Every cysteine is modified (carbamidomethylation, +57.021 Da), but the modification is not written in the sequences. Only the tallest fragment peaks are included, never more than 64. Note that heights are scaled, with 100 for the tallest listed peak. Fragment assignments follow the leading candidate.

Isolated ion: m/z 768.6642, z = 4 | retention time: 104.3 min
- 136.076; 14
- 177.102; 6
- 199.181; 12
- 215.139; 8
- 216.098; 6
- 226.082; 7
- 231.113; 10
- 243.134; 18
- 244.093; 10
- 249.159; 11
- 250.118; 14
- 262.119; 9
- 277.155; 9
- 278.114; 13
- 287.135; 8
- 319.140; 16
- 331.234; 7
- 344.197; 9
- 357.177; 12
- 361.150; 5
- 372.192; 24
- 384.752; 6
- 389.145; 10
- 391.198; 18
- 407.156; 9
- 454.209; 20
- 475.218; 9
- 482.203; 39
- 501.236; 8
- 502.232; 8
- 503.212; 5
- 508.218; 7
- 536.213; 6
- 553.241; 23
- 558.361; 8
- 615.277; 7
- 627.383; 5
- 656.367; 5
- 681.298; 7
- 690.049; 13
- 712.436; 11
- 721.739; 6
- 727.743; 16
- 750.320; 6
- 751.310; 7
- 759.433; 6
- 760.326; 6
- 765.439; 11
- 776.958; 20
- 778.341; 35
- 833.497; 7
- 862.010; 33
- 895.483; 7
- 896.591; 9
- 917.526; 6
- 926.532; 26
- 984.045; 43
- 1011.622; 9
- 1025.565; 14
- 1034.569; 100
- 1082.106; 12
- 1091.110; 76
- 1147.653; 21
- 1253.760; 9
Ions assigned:
y3: 331.234
y6: 558.361
y8(2+): 384.752
y9: 896.591
y10: 1011.622
y12: 1253.760
y12(2+): 627.383
y14(2+): 712.436
y15(2+): 776.958
y16(2+): 833.497
y17(2+): 862.010
y18(2+): 926.532
y19(2+): 984.045
y19(3+): 656.367
y20(2+): 1034.569
y20(3+): 690.049
y21(2+): 1091.110
y21(3+): 727.743
y22(2+): 1147.653
y22(3+): 765.439
b3: 372.192
b4: 501.236
b5: 615.277
b6: 778.341
y18-H2O(2+): 917.526
y20-H2O(2+): 1025.565
y21-H2O(2+): 1082.106
b6-H2O: 760.326
a2: 231.113
a3: 344.197
internal-LT: 215.139
internal-EN-CO: 216.098
internal-EN-H2O: 226.082
internal-LE: 243.134
internal-EN: 244.093
internal-YL-CO: 249.159
internal-NY-CO: 250.118
internal-YL: 277.155
internal-NY: 278.114
internal-LEN: 357.177
internal-ENY-H2O: 389.145
internal-NYL: 391.198
internal-ENY: 407.156
Imm-Y: 136.076
Sequences that fit:
- (pyro)-EFLENYLLTDEGLEAVNKDKPLGAVALK (70%)
Observed mass: 3070.628 Da

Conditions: The origin of the sample is Homo sapiens. Sample details: material: recombinant DNMT3A1 (1-427) in complex with H3Kc36me2 nucleosomes; treatment: EDC/sulfo-NHS cross-linking; extract: gel bands above DNMT3A1 1-427, tryptic digest. The peptides result from digestion with trypsin. Tandem mass spectra were obtained on Orbitrap Fusion Lumos.